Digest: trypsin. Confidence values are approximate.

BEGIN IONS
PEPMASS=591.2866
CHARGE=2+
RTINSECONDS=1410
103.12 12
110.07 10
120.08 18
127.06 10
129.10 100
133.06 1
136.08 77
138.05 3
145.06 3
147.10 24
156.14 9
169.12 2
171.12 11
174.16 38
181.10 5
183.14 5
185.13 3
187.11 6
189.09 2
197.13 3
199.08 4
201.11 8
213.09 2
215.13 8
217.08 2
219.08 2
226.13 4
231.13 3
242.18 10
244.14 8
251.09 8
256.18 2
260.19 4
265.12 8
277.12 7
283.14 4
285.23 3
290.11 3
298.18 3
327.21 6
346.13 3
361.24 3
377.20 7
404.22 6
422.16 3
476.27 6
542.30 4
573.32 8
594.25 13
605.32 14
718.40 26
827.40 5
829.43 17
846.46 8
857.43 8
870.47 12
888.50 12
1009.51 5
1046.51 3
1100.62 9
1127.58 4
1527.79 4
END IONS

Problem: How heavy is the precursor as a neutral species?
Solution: The value is 1180.559 Da, the product of (m/z − 1.00728) and 2.

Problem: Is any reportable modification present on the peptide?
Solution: No, there is none to report.

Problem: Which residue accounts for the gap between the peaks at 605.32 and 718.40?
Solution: Taking the difference yields 113.08, in agreement with leucine or isoleucine (L/I), residue mass 113.08.

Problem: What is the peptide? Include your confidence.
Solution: GDYQLEDTLK
Posterior probability: 0.99

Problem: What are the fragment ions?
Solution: 129.10: y1-H2O, 136.08: immonium Y, 145.06: a2, 260.19: y2, 346.13: int EDT, 361.24: y3, 476.27: y4, 605.32: y5, 718.40: y6, 829.43: y7-NH3, 846.46: y7, 1009.51: y8

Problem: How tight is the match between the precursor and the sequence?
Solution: That is an error of -2.1 ppm, since the calculated m/z is 591.2879.

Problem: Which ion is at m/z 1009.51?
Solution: At m/z 1009.51: y8, corresponding to the last 8 residues (YQLEDTLK), charge 1+.

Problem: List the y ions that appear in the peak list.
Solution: y2, y3, y4, y5, y6, y7 and y8.

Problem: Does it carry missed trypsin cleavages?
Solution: Zero missed sites.